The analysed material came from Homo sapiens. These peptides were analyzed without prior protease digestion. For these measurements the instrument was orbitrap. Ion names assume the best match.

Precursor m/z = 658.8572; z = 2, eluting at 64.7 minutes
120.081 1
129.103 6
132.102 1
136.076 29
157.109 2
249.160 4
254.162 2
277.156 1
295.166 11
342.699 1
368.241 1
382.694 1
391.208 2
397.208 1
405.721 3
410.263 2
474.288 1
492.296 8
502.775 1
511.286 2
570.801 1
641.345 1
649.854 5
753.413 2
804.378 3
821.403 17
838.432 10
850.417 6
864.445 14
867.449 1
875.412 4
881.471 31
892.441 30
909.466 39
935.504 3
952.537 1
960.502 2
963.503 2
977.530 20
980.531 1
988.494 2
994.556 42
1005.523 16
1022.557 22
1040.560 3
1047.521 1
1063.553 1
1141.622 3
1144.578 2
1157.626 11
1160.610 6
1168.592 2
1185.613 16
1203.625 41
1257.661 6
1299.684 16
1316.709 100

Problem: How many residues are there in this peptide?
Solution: 11 residues long.

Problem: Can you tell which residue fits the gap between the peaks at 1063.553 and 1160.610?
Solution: Observed 97.057, residue mass 97.053, matched to proline (P).

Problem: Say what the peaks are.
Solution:
132.102: y1 +L
295.166: y2 +Y
1063.553: y9
1160.610: y10 +P
254.162: b2 +RP
410.263: b3 +R
391.208: b6++ +EQN
838.432: b7 +G
909.466: b8 +A
1022.557: b9 +I
1185.613: b10 +Y
277.156: y2-H2O
382.694: b6-NH3++
821.403: b7-NH3
892.441: b8-NH3
1005.523: b9-NH3
502.775: b9-H2O++
1168.592: b10-NH3
881.471: a8
994.556: a9
1157.626: a10
649.854: p-H2O++
1316.709: p
136.076: immonium Y

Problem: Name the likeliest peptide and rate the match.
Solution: RPREQNGAIYL
P(correct): 0.99

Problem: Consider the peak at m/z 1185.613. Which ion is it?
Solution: m/z 1185.613 represents b10, namely the first 10 residues (RPREQNGAIY), charge 1+.

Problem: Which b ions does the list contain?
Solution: b2, b3, b6, b7, b8, b9 and b10.

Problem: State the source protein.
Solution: Major histocompatibility complex class I-related protein 1 (MR1, Q95460), residues 326 to 336.

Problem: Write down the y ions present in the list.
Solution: y1, y2, y9 and y10.